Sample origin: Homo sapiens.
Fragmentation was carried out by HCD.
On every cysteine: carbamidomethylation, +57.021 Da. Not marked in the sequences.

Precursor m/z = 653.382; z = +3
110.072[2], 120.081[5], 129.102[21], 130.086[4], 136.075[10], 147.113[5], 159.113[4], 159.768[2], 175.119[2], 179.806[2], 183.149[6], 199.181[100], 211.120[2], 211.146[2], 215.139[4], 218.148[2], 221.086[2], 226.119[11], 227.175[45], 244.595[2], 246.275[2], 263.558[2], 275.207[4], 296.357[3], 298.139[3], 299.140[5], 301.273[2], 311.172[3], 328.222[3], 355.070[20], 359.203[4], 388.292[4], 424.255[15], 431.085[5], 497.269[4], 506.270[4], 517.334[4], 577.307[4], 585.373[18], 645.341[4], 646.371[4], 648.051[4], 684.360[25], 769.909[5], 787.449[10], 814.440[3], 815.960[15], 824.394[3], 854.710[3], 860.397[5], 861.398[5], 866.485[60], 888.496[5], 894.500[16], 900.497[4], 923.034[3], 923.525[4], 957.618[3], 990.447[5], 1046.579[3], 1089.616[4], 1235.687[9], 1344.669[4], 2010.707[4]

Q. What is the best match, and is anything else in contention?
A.
* ILTGPQLFSLNKEELKK, probability 99%

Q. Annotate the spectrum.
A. 120.081 imm(F), 129.102 y1-H2O, 130.086 y1-NH3, 147.113 y1, 199.181 a2, 215.139 internal LT, 226.119 internal PQ, 227.175 b2, 275.207 y2, 328.222 b3, 388.292 y3, 517.334 y4, 646.371 y5, 787.449 y13++, 815.960 y14++, 866.485 y15++, 923.034 y16++, 1235.687 y10

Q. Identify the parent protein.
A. Epidermal growth factor receptor kinase substrate 8-like protein 2 (EPS8L2, Q9H6S3), residues 652 to 668.